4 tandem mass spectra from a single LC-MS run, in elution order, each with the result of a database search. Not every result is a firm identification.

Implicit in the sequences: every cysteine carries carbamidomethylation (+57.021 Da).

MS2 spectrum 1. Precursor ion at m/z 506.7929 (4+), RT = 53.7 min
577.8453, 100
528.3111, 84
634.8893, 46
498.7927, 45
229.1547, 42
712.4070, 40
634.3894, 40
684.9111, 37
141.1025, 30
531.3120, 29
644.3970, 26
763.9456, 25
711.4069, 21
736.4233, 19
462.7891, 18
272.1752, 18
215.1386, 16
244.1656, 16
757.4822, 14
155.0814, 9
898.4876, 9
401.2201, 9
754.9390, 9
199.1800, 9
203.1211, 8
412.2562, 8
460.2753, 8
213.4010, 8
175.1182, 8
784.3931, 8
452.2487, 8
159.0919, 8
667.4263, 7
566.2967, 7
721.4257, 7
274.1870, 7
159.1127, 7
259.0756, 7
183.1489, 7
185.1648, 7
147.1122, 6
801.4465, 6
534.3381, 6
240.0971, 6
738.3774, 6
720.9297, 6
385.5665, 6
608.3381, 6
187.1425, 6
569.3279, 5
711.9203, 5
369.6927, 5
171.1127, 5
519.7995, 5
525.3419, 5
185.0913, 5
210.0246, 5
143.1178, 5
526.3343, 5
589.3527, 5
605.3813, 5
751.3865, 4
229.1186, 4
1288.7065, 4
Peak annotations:
mz,ion
175.1182,y1
272.1752,y2
667.4263,y6
462.7891,y8(2+)
528.3111,y9(2+)
577.8453,y10(2+)
385.5665,y10(3+)
634.3894,y11(2+)
684.9111,y12(2+)
763.9456,y14(2+)
519.7995,y9-17(2+)
569.3279,y10-17(2+)
711.9203,y13-17(2+)
754.9390,y14-18(2+)
566.2967,b6-18
738.3774,b8-18
634.8893,y11(2+) 13C
Sequences that fit:
1. QTGPISATLVMTRPIKGPR at M+1, 0.90
Modifications: none | Chemical formula: C88H155N27O25S | Theoretical neutral mass: 2022.1408 Da | Bonds covered: 9 of 18 | Precursor neutral mass: 2023.142 Da (M+1 peak)

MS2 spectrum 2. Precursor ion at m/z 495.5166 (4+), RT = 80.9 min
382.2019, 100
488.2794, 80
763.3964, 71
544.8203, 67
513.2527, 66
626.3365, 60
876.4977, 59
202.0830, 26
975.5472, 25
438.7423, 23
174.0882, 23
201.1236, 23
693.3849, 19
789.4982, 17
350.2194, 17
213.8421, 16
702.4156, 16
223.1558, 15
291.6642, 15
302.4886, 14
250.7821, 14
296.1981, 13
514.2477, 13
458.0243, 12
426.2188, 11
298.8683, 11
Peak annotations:
mz,ion
426.2188,y3
513.2527,y4
626.3365,y5
763.3964,y6
382.2019,y6(2+)
438.7423,y7(2+)
975.5472,y8
488.2794,y8(2+)
544.8203,y9(2+)
202.0830,b2
693.3849,y12-17(2+)
174.0882,a2
201.1236,internal-IS
350.2194,internal-VLH
Sequences that fit:
1. NSFN[+0.9840]ISNLLVLHLSHNR, 0.55
2. NSFNISN[+0.9840]LLVLHLSHNR, 0.35
3. N[+0.9840]SFNISNLLVLHLSHNR, 0.05
Too few site-determining ions to place the modification firmly.
Precursor neutral mass: 1978.037 Da

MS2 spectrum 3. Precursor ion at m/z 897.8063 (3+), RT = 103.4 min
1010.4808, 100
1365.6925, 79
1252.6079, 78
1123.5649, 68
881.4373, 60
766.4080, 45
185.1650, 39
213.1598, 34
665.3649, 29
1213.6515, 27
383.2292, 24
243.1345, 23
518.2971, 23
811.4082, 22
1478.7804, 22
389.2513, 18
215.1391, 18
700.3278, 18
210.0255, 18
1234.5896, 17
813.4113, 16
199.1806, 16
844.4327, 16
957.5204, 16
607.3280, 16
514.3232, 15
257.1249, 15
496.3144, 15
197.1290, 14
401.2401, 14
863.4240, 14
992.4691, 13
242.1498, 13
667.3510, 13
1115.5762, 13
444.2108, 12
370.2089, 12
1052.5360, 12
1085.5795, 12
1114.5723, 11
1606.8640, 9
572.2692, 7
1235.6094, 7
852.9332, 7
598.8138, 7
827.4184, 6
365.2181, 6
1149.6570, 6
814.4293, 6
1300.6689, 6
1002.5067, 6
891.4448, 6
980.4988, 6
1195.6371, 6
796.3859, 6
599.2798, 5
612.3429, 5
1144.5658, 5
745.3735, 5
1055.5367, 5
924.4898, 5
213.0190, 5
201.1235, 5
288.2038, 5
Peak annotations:
mz,ion
288.2038,y2
389.2513,y3
518.2971,y4
665.3649,y5
766.4080,y6
881.4373,y7
1010.4808,y8
1123.5649,y9
1252.6079,y10
1365.6925,y11
1478.7804,y12
924.4898,y15(2+)
213.1598,b2
401.2401,b4
514.3232,b5
844.4327,b8
957.5204,b9
1085.5795,b10
1213.6515,b11
863.4240,y7-18
992.4691,y8-18
1234.5896,y10-18
383.2292,b4-18
496.3144,b5-18
827.4184,b8-17
1195.6371,b11-18
185.1650,a2
197.1290,internal-TI-18
201.1235,internal-IS
215.1391,internal-TI
242.1498,internal-IQ
243.1345,internal-IE
257.1249,internal-QQ
370.2089,internal-IQQ
444.2108,internal-ITNN[+0.9840]
Sequences that fit:
1. VISTITNN[+0.9840]IQQIIEIEDTFETLR, 0.55
2. VISTITN[+0.9840]NIQQIIEIEDTFETLR, 0.45
Too few site-determining ions to place the modification firmly.
Precursor neutral mass: 2690.397 Da

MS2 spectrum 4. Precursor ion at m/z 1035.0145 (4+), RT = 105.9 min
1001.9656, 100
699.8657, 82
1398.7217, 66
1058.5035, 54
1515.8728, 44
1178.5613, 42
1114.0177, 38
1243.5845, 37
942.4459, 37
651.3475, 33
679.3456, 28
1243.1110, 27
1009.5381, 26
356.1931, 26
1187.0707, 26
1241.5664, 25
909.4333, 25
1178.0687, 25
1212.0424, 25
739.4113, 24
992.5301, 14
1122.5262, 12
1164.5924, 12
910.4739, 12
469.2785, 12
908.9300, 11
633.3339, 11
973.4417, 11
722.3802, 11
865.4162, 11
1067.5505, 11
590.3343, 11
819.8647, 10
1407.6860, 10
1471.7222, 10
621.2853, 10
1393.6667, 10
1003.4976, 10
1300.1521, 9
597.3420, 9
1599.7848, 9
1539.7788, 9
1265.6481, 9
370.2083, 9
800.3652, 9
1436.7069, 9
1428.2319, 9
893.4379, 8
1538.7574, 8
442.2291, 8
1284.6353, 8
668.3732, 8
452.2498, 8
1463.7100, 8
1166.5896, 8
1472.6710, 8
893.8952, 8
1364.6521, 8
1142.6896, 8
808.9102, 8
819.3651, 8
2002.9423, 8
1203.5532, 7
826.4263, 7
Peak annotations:
mz,ion
590.3343,y5
1398.7217,y12
699.8657,y12(2+)
865.4162,y15(2+)
908.9300,y16(2+)
973.4417,y17(2+)
2002.9423,y18
1001.9656,y18(2+)
1058.5035,y19(2+)
1122.5262,y20(2+)
1243.1110,y22(2+)
1471.7222,y27(2+)
356.1931,b3
469.2785,b4
597.3420,b5
668.3732,b6
739.4113,b7
910.4739,b9
1009.5381,b10
1265.6481,b13
1538.7574,b16
1284.6353,y11-17
1114.0177,y20-17(2+)
452.2498,b4-17
722.3802,b7-17
893.4379,b9-17
992.5301,b10-17
370.2083,internal-LQQ
909.4333,y16(2+) 13C
Sequences that fit:
1. QNLLQAAGNVGQASGELLQQIGESDTDPHFQDALMQLAK at M+1, 0.85
2. none of these, 0.15
Modifications: none | Chemical formula: C176H283N51O62S | Theoretical neutral mass: 4135.0280 Da | Bonds covered: 19 of 38 | Precursor neutral mass: 4136.029 Da (M+1 peak)

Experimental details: The sample was taken from Homo sapiens. Recorded for this sample: material: lung tissue; clinical group: adjacent non-malignant lung tissue; method: nanoLC-MS/MS, Q Exactive Plus, data-dependent, label-free. Protein digestion was performed with trypsin. Note that fragmentation was by HCD.